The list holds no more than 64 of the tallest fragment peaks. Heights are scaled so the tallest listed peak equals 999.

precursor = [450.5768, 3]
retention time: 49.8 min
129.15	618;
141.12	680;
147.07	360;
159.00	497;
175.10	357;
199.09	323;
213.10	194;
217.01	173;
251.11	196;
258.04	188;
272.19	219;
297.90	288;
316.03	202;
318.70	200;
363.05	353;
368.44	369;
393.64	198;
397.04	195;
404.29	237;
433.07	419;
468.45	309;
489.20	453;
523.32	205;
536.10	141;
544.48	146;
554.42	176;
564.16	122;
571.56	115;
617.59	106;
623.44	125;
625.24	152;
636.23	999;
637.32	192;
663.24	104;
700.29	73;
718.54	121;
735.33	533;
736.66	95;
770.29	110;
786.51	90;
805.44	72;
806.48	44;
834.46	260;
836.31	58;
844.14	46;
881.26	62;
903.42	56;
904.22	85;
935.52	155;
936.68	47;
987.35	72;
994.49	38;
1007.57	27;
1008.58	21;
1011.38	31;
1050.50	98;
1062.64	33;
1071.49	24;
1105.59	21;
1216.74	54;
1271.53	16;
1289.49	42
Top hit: LWDTVVFGKER
How sure: 0.99
Lower-ranked matches: none close
Modified residues: none
Elemental formula: C63H96N16O17
Precursor error: -4.0 ppm
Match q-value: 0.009
Residues whose order the peaks leave open: L1-W2, G8-E10
Peak labels: immonium W (159.00) | y1 (175.10) | y5^3 (213.10) | a2 (272.19) | y5^2 (318.70) | y6^2 (368.44) | b3-H2O (397.04) | y8^2 (468.45) | y4 (489.20) | y5 (636.23) | y5+i (637.32) | y6 (735.33) | y7 (834.46) | y8 (935.52) | y8+i (936.68) | y9 (1050.50)

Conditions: The sample material stems from Xenopus laevis. Streptavidin beads carrying biotinylated H3.3 tail peptides incubated with interphase or mitotic egg extracts, washed, on-bead trypsin/LysC digestion, C18 StageTip desalting; RSLCnano nanoLC coupled to an Orbitrap Fusion Tribrid; Sequest HF search (Proteome Discoverer). Experimental condition: material: egg extract; extract: biotinylated H3.3 N-terminal tail peptide pull-down, streptavidin beads. Cleaved with trypsin. Fragmentation mode: HCD. Fragments were measured at unit resolution, so match them within 0.5 m/z.